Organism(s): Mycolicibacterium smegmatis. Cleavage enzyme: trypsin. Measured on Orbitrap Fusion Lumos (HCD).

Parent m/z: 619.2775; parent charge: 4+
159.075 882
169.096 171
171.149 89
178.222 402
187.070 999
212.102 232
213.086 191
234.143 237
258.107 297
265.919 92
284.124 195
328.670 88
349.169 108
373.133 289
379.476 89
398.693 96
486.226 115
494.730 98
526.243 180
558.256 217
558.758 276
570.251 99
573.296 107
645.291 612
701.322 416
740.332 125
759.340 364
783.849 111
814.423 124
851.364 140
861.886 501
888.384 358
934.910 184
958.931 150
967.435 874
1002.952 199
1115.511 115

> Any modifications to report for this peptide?
No, nothing to report.

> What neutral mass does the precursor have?
Evaluating 4 × (m/z − 1.00728) gives 2473.081 Da.

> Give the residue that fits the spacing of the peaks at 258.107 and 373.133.
The interval measures 115.026 and matches aspartate (D), residue mass 115.027.

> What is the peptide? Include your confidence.
* DAADPAPNPHATAEEVEAAMHDSK (99%)

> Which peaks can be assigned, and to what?
- 159.075: a2
- 169.096: int(PA)
- 187.070: b2
- 212.102: int(PN)
- 213.086: int(DP)
- 234.143: y2
- 258.107: b3
- 284.124: int(ADP)
- 349.169: y3
- 373.133: b4
- 486.226: y4
- 645.291: y18+++
- 701.322: y20+++
- 759.340: y7
- 861.886: y16++
- 888.384: y8
- 967.435: y18++
- 1002.952: y19++

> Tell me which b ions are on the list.
b2, b3 and b4.

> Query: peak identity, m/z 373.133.
For m/z 373.133, the assignment is b4: the first 4 residues (DAAD), charge 1+.

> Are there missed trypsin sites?
It has none.